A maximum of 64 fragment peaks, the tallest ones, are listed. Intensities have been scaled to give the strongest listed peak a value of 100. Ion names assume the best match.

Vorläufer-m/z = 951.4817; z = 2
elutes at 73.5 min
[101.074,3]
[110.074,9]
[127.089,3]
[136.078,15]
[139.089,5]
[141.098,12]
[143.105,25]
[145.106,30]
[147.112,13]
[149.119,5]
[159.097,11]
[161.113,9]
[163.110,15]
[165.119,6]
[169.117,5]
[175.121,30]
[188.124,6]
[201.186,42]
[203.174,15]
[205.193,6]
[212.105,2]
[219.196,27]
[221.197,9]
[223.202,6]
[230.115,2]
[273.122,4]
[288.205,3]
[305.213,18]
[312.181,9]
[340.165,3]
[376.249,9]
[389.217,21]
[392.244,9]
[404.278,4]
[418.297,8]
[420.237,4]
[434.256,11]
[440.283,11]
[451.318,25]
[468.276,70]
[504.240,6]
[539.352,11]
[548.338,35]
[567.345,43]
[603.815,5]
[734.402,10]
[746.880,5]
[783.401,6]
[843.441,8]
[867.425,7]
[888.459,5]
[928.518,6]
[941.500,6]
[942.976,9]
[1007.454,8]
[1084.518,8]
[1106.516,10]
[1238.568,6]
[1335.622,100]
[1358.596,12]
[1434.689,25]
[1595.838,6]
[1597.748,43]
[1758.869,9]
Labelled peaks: 136.078 [imm Y], 175.121 [y1], 212.105 [internal PGG], 273.122 [y2-17], 305.213 [tag ion], 340.165 [internal PGGQ], 389.217 [y3], 440.283 [a1], 468.276 [b1], 504.240 [y4], 539.352 [a2], 567.345 [b2], 867.425 [y7], 942.976 [precursor-17^2], 1106.516 [y9-18], 1238.568 [y11], 1335.622 [y12], 1434.689 [y13]
Top candidate: (itraq8)-YVPGGQESIYDVDR - near certain, 99%
Precursor mass error: +0.8 ppm | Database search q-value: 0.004 | Observed mass: 1900.949 Da

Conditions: The study's record names Lupinus albus and Lupinus mutabilis. Experimental condition: material: embryonic axes; time: 96 h in vitro culture; medium: Heller medium. The peptides come from proteins digested with trypsin. MS/MS acquired on Q Exactive.